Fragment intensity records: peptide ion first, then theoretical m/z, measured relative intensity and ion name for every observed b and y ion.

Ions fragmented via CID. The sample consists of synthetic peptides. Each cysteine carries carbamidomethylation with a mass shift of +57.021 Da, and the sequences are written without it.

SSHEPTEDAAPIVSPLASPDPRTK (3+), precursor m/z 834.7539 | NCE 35
312.130	3	b3
357.201	2	y6^2
441.173	15	b4
442.175	3	b8^2
501.314	47	y4
513.212	1	b10^2
541.304	4	y10^2
561.739	3	b11^2
584.820	8	y11^2
618.281	2	b12^2
634.354	3	y12^2
639.273	2	b6
667.815	8	b13^2
690.896	2	y13^2
711.331	5	b14^2
713.394	7	y6
739.422	12	y14^2
759.857	3	b15^2
768.316	10	b7
774.941	4	y15^2
800.426	9	y7
810.459	9	y16^2
816.399	15	b16^2
851.918	3	b17^2
867.973	5	y17^2
871.463	6	y8
883.343	3	b8
895.434	5	b18^2
932.494	2	y18^2
943.960	1	b19^2
954.380	3	b9
983.018	3	y19^2
984.547	3	y9
1001.474	16	b20^2
1025.417	21	b10
1031.544	100	y20^2
1050.000	1	b21^2
1081.600	19	y10
1096.066	13	y21^2
1122.470	2	b11
1128.051	1	b22^2
1164.595	2	y22^2
1168.632	10	y11
1178.574	2	b23^2
1235.554	5	b12
1267.700	3	y12
1334.622	7	b13
1421.654	4	b14
1477.837	4	y14

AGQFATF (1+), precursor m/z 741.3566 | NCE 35
257.124	4	b3
267.134	2	y2
404.193	14	b4
475.230	84	b5
485.239	8	y4
576.278	100	b6
613.298	4	y5

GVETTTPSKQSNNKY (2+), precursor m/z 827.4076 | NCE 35
286.140	2	b3
310.176	2	y2
387.187	4	b4
424.219	4	y3
451.235	1	b9^2
488.235	2	b5
515.264	2	b10^2
533.270	3	y9^2
538.262	2	y4
589.283	9	b6
615.802	1	b12^2
625.294	9	y5
634.318	5	y11^2
672.823	2	b13^2
684.841	31	y12^2
736.871	17	b14^2
749.363	23	y13^2
753.353	7	y6
798.897	2	y14^2
881.448	4	y7
901.463	4	b9
968.480	7	y8
1029.521	15	b10
1065.532	100	y9
1116.553	6	b11
1166.580	31	y10
1230.596	9	b12
1267.628	7	y11
1344.639	10	b13
1368.675	3	y12

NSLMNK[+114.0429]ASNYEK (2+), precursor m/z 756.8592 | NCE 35
276.155	8	y2
315.166	29	b3
356.169	3	y6^2
401.697	5	b6^2
437.216	1	b7^2
439.219	16	y3
446.207	9	b4
477.238	3	y7^2
480.732	2	b8^2
534.259	9	y8^2
537.753	4	b9^2
553.262	20	y4
560.250	10	b5
599.780	25	y9^2
619.285	7	b10^2
640.294	64	y5
656.322	64	y10^2
683.806	18	b11^2
699.838	100	y11^2
711.331	73	y6
802.388	27	b6
873.425	20	b7
953.469	35	y7
960.457	9	b8
1067.512	64	y8
1074.500	6	b9
1198.552	39	y9
1237.563	4	b10
1311.636	6	y10
1366.606	16	b11

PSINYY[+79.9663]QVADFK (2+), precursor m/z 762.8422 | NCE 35
294.181	64	y2
298.176	11	b3
409.208	34	y3
412.219	22	b4
475.705	8	y7^2
480.245	47	y4
557.236	11	y8^2
575.282	20	b5
579.314	31	y5
614.258	24	y9^2
670.800	30	y10^2
707.372	26	y6
714.316	18	y11^2
818.312	25	b6
946.371	19	b7
950.402	80	y7
1045.439	25	b8
1113.465	85	y8
1116.476	37	b9
1227.508	100	y9
1231.503	96	b10
1340.592	21	y10
1378.572	11	b11
1427.624	10	y11

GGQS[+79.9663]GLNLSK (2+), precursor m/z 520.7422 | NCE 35
147.113	2	y1
234.145	64	y2
243.109	14	b3
316.192	3	y6^2
347.229	43	y3
399.691	4	y7^2
410.107	5	b4
461.272	94	y4
463.721	100	y8^2
467.129	6	b5
492.232	36	y9^2
574.356	16	y5
580.213	17	b6
631.377	46	y6
694.256	16	b7
798.376	40	y7
807.340	31	b8
894.372	24	b9
926.434	3	y8

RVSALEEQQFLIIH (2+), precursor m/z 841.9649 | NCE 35
269.161	16	y2
343.209	2	b3
382.245	7	y3
393.211	1	b7^2
414.246	4	b4
457.241	3	b8^2
495.329	5	y4
514.282	1	y8^2
521.270	8	b9^2
527.330	8	b5
578.803	2	y9^2
594.804	40	b10^2
635.346	5	y10^2
642.397	25	y5
651.346	28	b11^2
656.373	16	b6
670.864	2	y11^2
707.888	26	b12^2
714.380	5	y12^2
763.914	6	y13^2
764.430	13	b13^2
770.456	6	y6
785.415	23	b7
898.515	8	y7
913.474	11	b8
1027.557	9	y8
1041.532	17	b9
1156.600	4	y9
1188.601	20	b10
1269.684	2	y10
1301.685	39	b11
1340.721	2	y11
1414.769	92	b12
1427.753	1	y12
1526.821	1	y13
1527.853	100	b13

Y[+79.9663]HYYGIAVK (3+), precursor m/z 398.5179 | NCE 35
147.113	19	y1
159.113	6	y3^2
215.655	26	y4^2
244.166	45	y5^2
246.181	12	y2
272.583	2	b3^2
317.218	100	y3
325.697	8	y6^2
354.115	18	b4^2
381.096	72	b2
382.626	34	b5^2
407.229	2	y7^2
430.302	14	y4
439.168	19	b6^2
474.686	7	b7^2
475.758	1	y8^2
487.324	32	y5
524.220	2	b8^2
544.159	6	b3
650.387	6	y6
707.223	5	b4
764.244	33	b5
877.328	3	b6
948.365	2	b7